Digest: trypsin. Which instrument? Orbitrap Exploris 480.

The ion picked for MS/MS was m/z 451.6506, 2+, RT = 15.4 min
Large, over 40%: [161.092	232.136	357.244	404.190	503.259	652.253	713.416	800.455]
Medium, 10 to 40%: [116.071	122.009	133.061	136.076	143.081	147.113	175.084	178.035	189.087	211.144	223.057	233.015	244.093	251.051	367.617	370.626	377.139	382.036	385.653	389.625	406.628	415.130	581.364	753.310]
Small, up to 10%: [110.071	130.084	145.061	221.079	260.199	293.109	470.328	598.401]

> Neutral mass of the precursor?
901.287 Da, calculated as (m/z − 1.00728) × 2.

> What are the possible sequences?
1. C(+45.99)TC(+45.99)VGN(+0.98)GR, 0.98

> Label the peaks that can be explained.
  404.190 y4
  503.259 y5
  652.253 y6
  753.310 y7
  251.051 b2
  382.036 b3-H2O
  122.009 a1
  223.057 a2

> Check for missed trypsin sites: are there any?
There are none.

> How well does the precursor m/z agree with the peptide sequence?
The deviation from the calculated m/z of 451.6530 is -5.3 ppm.